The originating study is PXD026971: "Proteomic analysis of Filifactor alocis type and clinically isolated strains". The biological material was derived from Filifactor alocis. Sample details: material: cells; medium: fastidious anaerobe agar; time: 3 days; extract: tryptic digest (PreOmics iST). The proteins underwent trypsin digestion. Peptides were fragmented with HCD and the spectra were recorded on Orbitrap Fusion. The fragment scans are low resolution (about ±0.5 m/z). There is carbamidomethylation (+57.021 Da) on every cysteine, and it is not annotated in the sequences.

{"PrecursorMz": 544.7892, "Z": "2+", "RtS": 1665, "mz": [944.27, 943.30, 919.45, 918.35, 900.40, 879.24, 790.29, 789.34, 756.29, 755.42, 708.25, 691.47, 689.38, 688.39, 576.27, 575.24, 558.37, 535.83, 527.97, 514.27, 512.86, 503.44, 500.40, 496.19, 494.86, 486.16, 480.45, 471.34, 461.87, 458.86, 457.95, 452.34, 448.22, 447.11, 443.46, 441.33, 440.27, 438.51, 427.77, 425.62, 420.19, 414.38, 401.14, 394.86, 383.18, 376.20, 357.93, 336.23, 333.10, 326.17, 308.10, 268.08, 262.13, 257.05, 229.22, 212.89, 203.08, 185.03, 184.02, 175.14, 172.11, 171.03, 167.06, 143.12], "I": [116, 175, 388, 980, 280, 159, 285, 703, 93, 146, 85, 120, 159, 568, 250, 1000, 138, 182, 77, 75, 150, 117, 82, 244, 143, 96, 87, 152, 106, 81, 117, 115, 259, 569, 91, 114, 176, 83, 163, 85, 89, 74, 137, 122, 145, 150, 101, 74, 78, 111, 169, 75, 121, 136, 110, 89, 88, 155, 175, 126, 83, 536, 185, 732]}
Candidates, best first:
1. AVETLQANSR | confident, 99%
Modified residues: none
Molecular formula: C44H77N15O17
Monoisotopic mass: 1087.5622 Da
Bond coverage: 8 of 9
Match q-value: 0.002
Protein match: Chaperonin GroEL (groEL, D6GT67)
Residues: 126-135
Measured neutral mass: 1087.564 Da
What each peak is: 143.12 -> a2, 171.03 -> b2, 175.14 -> y1, 262.13 -> y2, 376.20 -> y3, 383.18 -> b4-18, 401.14 -> b4, 447.11 -> y4, 496.19 -> b5-18, 514.27 -> b5, 535.83 -> precursor-18(2+), 575.24 -> y5, 576.27 -> y5 isotope, 688.39 -> y6, 689.38 -> y6 isotope, 789.34 -> y7, 790.29 -> y7 isotope, 900.40 -> y8-18, 918.35 -> y8, 919.45 -> y8 isotope